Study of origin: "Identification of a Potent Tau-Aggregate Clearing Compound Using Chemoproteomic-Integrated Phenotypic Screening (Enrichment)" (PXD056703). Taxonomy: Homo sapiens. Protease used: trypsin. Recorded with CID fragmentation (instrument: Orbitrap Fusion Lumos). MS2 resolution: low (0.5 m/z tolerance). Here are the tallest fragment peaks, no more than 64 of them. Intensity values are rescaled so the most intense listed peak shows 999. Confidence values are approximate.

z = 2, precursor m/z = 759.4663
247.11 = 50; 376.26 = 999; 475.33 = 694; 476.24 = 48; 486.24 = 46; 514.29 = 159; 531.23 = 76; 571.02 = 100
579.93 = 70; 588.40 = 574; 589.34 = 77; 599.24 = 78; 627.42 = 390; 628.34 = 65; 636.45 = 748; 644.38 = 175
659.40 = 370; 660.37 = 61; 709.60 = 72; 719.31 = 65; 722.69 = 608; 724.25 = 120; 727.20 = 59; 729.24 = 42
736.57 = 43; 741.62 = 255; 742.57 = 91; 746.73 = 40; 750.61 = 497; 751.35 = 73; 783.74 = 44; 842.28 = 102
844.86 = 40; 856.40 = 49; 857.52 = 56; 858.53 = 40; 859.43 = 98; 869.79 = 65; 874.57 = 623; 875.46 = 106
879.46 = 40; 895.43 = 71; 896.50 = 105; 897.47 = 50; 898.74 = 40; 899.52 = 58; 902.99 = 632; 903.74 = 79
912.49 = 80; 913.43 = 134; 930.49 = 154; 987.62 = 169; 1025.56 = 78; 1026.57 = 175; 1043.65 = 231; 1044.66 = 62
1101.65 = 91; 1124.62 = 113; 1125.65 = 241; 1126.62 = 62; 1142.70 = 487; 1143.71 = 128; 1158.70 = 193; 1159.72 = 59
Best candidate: VFIGNLNTALVK[+229.1629]
Est. probability: 0.99
Other contenders: none
Elemental formula: C68[13C]4H121N16[15N]O18; Theoretical neutral mass: 1516.9180 Da; Cleavages seen: 9 of 11; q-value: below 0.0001; Stretches of unproven order: V1-F2, N7-T8
Fragment ions:
b2 247.11
y1 376.26
y2 475.33
y2 M+1 476.24
b5-17 514.29
b5 531.23
y9-18(2+) 571.02
y9(2+) 579.93
y3 588.40
y3 M+1 589.34
y10-18(2+) or b6-17 627.42
y10(2+) 636.45
b6 644.38
y4 659.40
y4 M+1 660.37
precursor-18(2+) 750.61
y6-17 857.52
b8 859.43
y6 874.57
y6 M+1 875.46
b9-18 912.49
b9-17 913.43
b9 930.49
y7 987.62
b10-18 1025.56
b10-17 1026.57
b10 1043.65
b10 M+1 1044.66
y8 1101.65
b11-18 1124.62
b11-17 1125.65
b11-17 M+1 1126.62
b11 1142.70
b11 M+1 1143.71
y9 1158.70
y9 M+1 1159.72